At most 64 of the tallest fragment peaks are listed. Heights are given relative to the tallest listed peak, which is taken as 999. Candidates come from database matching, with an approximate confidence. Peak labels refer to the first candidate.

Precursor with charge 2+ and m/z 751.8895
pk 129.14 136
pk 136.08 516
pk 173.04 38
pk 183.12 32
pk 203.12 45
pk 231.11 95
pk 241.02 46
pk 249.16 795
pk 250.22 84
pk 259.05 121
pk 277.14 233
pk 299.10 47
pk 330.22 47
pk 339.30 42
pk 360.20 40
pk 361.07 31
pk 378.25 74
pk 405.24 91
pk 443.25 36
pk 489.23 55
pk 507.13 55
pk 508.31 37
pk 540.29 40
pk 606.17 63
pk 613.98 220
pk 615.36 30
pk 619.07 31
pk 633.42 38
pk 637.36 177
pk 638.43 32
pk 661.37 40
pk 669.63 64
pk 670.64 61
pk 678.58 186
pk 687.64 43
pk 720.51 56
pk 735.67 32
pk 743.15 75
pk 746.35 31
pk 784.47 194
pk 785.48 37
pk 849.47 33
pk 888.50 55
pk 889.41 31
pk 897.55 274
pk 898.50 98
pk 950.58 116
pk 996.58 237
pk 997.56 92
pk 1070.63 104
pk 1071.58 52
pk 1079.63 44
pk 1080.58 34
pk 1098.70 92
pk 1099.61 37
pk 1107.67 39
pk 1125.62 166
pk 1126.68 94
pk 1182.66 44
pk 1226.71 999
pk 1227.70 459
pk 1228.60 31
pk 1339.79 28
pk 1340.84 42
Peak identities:
299.10: y2 +E(na)E
540.29: y4 +IK
637.36: y5 +P
784.47: y6 +F
897.55: y7 +L
996.58: y8 +V
1125.62: y9 +E
1226.71: y10 +T
613.98: y10++
1339.79: y11 +I
277.14: b2 +YI
378.25: b3 +T
678.58: b11++
1107.67: y9-H2O
259.05: b2-H2O
360.20: b3-H2O
489.23: b4-H2O
849.47: b7-NH3
249.16: a2
638.43: y5 iso1
785.48: y6 iso1
898.50: y7 iso1
997.56: y8 iso1
1126.68: y9 iso1
1227.70: y10 iso1
Top candidate: YITEVLFPIKEE + a sodium ion in place of a proton (+21.982 Da) (site open)
Probability correct: 90%
Protein match: Transcription activator effector binding (Ccel_3263, B8I0Z6); Organism: Ruminiclostridium cellulolyticum

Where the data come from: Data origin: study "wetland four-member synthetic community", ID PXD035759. Experimental condition: organism: Ruminiclostridium cellulolyticum + Desulfovibrio vulgaris + Methanospirillum hungatei + Methanosaeta concilii; strain: H10 + Hildenborough + JF-1 + GP6; material: cells (quad-culture cell pellet); medium: modified VM medium with 10 g/L cellulose. Digestion protease: trypsin. Fragmentation was carried out by HCD, with LTQ Orbitrap Elite as the instrument. Fragments were measured at unit resolution, so match them within 0.5 m/z.